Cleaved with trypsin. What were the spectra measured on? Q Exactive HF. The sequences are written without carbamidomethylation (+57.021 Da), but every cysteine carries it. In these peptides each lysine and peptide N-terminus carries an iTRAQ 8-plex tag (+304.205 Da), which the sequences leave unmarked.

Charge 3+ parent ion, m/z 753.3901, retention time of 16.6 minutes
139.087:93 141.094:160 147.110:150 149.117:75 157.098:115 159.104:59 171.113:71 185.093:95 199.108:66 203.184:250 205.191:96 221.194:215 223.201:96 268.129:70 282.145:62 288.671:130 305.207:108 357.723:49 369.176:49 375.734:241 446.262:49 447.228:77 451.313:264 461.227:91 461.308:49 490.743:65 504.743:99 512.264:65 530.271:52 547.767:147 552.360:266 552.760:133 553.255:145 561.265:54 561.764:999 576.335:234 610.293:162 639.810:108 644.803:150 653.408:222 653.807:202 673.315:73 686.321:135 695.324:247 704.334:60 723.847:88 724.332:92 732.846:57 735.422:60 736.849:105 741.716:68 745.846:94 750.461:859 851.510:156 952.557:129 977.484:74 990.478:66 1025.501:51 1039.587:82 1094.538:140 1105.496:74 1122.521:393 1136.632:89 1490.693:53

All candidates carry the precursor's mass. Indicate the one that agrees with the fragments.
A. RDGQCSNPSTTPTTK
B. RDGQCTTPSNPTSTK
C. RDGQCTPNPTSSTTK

A. b and y ion matches: 19 for A, 6 for B and 7 for C.

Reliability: 99%
Fragment matches: 157.10 [PS-CO internal]; 171.11 [TP-CO internal]; 185.09 [PS internal]; 199.11 [TP internal]; 288.67 [b2²⁺]; 375.73 [y4²⁺]; 451.31 [y1]; 461.23 [b5²⁺]; 461.31 [b1]; 504.74 [b6²⁺]; 552.36 [y2]; 552.76 [b7-H2O²⁺]; 553.26 [b7-NH3²⁺]; 561.76 [b7²⁺]; 576.34 [b2]; 610.29 [b8²⁺]; 644.80 [b9-H2O²⁺]; 653.41 [y3]; 653.81 [b9²⁺]; 695.32 [b10-H2O²⁺]; 704.33 [b10²⁺]; 745.85 [b11-H2O²⁺]; 750.46 [y4]; 851.51 [y5]; 952.56 [y6]; 990.48 [b6-H2O]; 1039.59 [y7]; 1105.50 [b7-NH3]; 1122.52 [b7]; 1136.63 [y8]; 1490.69 [b11-H2O]